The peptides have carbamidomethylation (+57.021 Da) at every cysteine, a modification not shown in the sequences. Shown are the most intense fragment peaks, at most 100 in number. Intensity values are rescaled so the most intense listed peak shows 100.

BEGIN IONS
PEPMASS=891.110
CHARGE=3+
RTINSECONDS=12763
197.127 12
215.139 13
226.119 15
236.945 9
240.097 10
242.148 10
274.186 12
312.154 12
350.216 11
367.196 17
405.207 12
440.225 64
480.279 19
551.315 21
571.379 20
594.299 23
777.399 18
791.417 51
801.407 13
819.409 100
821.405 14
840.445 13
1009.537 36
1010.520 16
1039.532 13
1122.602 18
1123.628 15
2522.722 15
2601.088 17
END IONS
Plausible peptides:
  RGPEPGPQPTMEGDVLDTLEALGYK as its M+1 isotope (probable, 90%)
Modifications: none
Formula: C116H184N30O40S
Matched intensity: 61%
Bonds covered: 7 of 24
From protein: Protein FAM98B (FAM98B, Q52LJ0)
Residues: 2-26
Species: Homo sapiens
Assignments: internal-TL-H2O at 197.127 | internal-TL at 215.139 | internal-PQ at 226.119 | internal-ALG at 242.148 | y3 at 367.196 | b4 at 440.225 | y4 at 480.279 | y5 at 551.315 | b6 at 594.299 | a8 at 791.417 | b8-H2O at 801.407 | b8 at 819.409 | y10 at 1122.602

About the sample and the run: The biological material was derived from Homo sapiens. The sample: material: colon mucosa biopsy; clinical group: rheumatoid arthritis, gastrointestinal healthy; method: label-free LC-MS/MS, Q Exactive Plus, positive DDA. Proteolysis was carried out with trypsin. Fragmentation mode: HCD.